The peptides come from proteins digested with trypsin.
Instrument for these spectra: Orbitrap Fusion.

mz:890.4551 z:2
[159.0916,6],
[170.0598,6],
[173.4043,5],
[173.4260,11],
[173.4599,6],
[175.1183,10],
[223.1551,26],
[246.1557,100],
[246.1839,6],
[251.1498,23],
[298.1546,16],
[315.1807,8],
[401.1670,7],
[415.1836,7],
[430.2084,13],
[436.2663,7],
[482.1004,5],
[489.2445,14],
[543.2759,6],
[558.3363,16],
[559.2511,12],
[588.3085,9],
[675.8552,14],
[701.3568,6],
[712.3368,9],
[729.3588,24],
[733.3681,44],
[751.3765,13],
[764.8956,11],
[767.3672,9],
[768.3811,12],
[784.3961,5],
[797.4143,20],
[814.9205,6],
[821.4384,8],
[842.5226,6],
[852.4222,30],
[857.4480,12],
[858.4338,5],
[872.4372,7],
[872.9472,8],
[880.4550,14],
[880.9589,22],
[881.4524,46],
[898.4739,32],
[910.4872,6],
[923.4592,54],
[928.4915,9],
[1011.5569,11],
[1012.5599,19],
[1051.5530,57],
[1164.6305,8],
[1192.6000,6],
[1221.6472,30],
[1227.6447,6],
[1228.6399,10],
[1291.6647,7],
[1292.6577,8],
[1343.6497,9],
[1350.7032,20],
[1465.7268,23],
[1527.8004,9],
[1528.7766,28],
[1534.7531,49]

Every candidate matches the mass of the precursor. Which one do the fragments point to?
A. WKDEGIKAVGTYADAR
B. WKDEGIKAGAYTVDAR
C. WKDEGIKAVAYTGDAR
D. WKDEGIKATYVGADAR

Best fit: D
Matching the b and y ions to the spectrum gives 19 for A, 19 for B, 19 for C and 24 for D.

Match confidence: 99%
Marked peaks: 159.0916: Imm-W, 175.1183: y1, 246.1557: y2, 298.1546: b2-NH3, 315.1807: b2, 415.1836: internal DEGI, 430.2084: b3, 489.2445: y5, 559.2511: b4, 588.3085: y6, 675.8552: y13^2+, 701.3568: b13-H2O^2+, 712.3368: b6-NH3, 729.3588: b6, 733.3681: y14^2+, 751.3765: y7, 797.4143: y15^2+, 852.4222: y8, 857.4480: b7, 881.4524: precursor-H2O^2+, 910.4872: b8-H2O, 923.4592: y9, 928.4915: b8, 1051.5530: y10, 1164.6305: y11, 1192.6000: b10, 1221.6472: y12, 1291.6647: b11, 1292.6577: b11 isotope, 1350.7032: y13, 1465.7268: y14, 1534.7531: b14